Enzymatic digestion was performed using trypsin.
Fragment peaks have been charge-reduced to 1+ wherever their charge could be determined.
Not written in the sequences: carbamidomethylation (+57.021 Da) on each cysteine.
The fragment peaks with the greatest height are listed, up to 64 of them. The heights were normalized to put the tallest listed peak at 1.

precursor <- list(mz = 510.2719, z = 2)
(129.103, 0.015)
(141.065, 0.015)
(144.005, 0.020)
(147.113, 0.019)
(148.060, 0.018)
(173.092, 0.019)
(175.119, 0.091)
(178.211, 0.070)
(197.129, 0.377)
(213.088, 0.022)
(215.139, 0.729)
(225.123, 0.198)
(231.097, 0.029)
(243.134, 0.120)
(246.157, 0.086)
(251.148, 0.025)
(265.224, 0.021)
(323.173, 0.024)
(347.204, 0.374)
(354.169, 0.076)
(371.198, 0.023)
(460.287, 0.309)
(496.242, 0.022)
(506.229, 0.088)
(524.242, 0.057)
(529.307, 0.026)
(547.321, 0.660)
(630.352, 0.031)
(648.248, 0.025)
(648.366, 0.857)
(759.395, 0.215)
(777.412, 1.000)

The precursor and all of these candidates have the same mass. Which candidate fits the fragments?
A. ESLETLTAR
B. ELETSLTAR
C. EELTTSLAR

Choice B, ELETSLTAR.

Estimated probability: 99%
Ion assignments:
mz,ion
173.092,internal TA
175.119,y1
213.088,internal ET-H2O
215.139,a2
225.123,b2-H2O
231.097,internal ET
243.134,b2
246.157,y2
347.204,y3
354.169,b3-H2O
460.287,y4
529.307,y5-H2O
547.321,y5
630.352,y6-H2O
648.366,y6
759.395,y7-H2O
777.412,y7